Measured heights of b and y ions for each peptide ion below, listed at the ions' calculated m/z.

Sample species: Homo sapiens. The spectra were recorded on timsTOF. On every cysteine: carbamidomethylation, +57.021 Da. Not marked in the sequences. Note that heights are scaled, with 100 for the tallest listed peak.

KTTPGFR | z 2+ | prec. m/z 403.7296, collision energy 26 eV
322.19	35	y2
331.20	25	b3
379.21	15	y3
476.26	100	y4
577.31	43	y5
678.36	73	y6

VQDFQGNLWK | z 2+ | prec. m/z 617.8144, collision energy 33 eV
228.13	54	b2
333.19	51	y2
343.16	58	b3
446.28	100	y3
490.23	26	b4
560.32	76	y4
617.34	99	y5
618.29	55	b5
675.31	40	b6
745.40	26	y6
892.47	45	y7
902.44	31	b8
1007.49	85	y8
1135.55	46	y9

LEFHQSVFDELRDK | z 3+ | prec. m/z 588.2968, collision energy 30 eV
243.13	33	b2
330.69	83	y5²⁺
388.20	100	y6²⁺
390.20	23	b3
418.24	27	y3
421.21	63	b7²⁺
461.74	93	y7²⁺
511.27	48	y8²⁺
527.26	33	b4
531.32	69	y4
552.26	43	b9²⁺
554.79	31	y9²⁺
618.81	36	y10²⁺
655.32	35	b5
660.37	24	y5
687.34	59	y11²⁺
742.35	54	b6
760.88	47	y12²⁺
775.39	39	y6
808.89	74	b13²⁺
825.40	29	y13²⁺
841.42	25	b7
922.46	43	y7
988.49	27	b8
1021.53	55	y8
1108.56	16	y9
1236.62	36	y10

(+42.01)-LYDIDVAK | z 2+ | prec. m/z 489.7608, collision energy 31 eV
317.22	70	y3
432.25	68	y4
434.19	65	b3
545.33	100	y5
547.28	94	b4
660.36	63	y6
662.30	21	b5
823.42	25	y7

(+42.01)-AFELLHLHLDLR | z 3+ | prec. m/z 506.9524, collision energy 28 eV
261.12	31	b2
288.20	38	y2
327.19	29	y5²⁺
390.17	19	b3
403.23	24	y3
452.26	46	y7²⁺
503.25	11	b4
508.80	45	y8²⁺
516.31	31	y4
565.35	34	y9²⁺
616.33	24	b10²⁺
616.33	28	b5
629.87	100	y10²⁺
653.37	17	y5
703.40	46	y11²⁺
753.39	24	b6
766.46	39	y6
903.52	16	y7
1016.60	21	y8
1129.68	16	y9

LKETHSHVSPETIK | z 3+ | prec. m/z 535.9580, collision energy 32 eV
242.19	35	b2
260.20	16	y2
305.17	32	b5²⁺
337.69	32	y6²⁺
361.24	9	y3
371.23	18	b3
417.22	32	b7²⁺
455.75	36	y8²⁺
466.75	51	b8²⁺
472.28	10	b4
490.29	28	y4
499.27	33	y9²⁺
510.27	30	b9²⁺
558.79	17	b10²⁺
567.80	69	y10²⁺
587.34	18	y5
609.34	12	b5
618.32	88	y11²⁺
623.31	38	b11²⁺
673.84	69	b12²⁺
674.37	95	y6
682.84	100	y12²⁺
696.37	16	b6
746.89	69	y13²⁺
773.44	87	y7
833.43	14	b7
910.50	24	y8
932.49	10	b8
997.53	10	y9
1019.53	18	b9
1134.59	11	y10
1346.67	15	b12

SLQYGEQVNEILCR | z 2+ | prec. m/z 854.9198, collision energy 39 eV
201.12	52	b2
329.18	100	b3
335.15	40	y2
448.23	56	y3
492.25	36	b4
549.27	31	b5
561.32	69	y4
678.31	40	b6
690.36	30	y5
804.40	58	y6
806.37	11	b7
903.47	43	y7
905.44	19	b8
1019.48	16	b9
1031.53	14	y8
1148.52	13	b10
1160.57	25	y9
1217.59	66	y10
1261.61	30	b11
1380.66	26	y11
1508.72	32	y12
1534.72	24	b13

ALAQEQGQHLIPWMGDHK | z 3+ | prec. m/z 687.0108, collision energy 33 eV
256.17	60	b3
284.17	66	y2
384.22	41	b4
435.70	29	y7²⁺
456.22	52	y4
482.24	100	b9²⁺
492.24	52	y8²⁺
538.78	20	b10²⁺
548.78	44	y9²⁺
587.26	53	y5
595.32	60	b11²⁺
617.31	55	y10²⁺
641.33	30	b6
698.35	34	b7
709.85	63	y12²⁺
773.34	64	y6
773.88	66	y13²⁺
802.41	43	b14²⁺
826.41	40	b8
838.40	27	y14²⁺
870.39	58	y7
902.43	22	y15²⁺
937.95	48	y16²⁺
956.96	43	b17²⁺
963.46	31	b9
983.48	63	y8
1076.55	28	b10
1096.56	32	y9
1189.63	25	b11

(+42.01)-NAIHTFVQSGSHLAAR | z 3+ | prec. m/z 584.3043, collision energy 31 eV
228.10	42	b2
317.19	84	y3
341.18	20	b3
356.20	59	y7²⁺
399.71	92	y8²⁺
430.28	59	y4
463.74	66	y9²⁺
477.25	43	b8²⁺
478.24	85	b4
567.34	44	y5
579.29	54	b5
586.81	53	y11²⁺
637.34	97	y12²⁺
654.37	35	y6
661.32	51	b12²⁺
705.87	91	y13²⁺
711.39	54	y7
726.36	44	b6
753.38	55	b14²⁺
762.41	56	y14²⁺
788.90	86	b15²⁺
798.42	66	y8
825.43	37	b7
926.48	100	y9
953.48	23	b8
1025.55	50	y10
1097.54	41	b10
1172.62	32	y11
1184.57	27	b11
1273.66	47	y12

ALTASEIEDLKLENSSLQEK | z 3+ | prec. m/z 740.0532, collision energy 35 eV
286.18	70	b3
404.21	90	y3
444.25	47	b5
517.30	53	y4
573.29	56	b6
588.32	83	y10²⁺
604.33	55	y5
644.86	61	y11²⁺
686.37	89	b7
691.36	72	y6
707.38	76	b13²⁺
766.89	85	y13²⁺
805.41	46	y7
815.41	49	b8
823.44	55	y14²⁺
887.96	100	y15²⁺
930.44	26	b9
931.47	76	y16²⁺
934.45	27	y8
966.99	47	y17²⁺
1017.52	77	y18²⁺
1043.53	26	b10
1047.53	38	y9
1175.63	30	y10

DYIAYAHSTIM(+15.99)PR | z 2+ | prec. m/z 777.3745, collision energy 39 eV
279.10	100	b2
392.18	35	b3
463.22	44	b4
633.34	67	y5
697.32	56	b6
720.37	46	y6
834.38	52	b7
857.43	44	y7
1091.53	69	y9
1162.57	41	y10

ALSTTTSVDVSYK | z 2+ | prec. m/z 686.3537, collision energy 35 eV
272.16	83	b3
310.18	100	y2
611.30	48	y5
797.40	42	y7
999.50	46	y9
1062.53	43	b11
1100.55	68	y10
1187.58	52	y11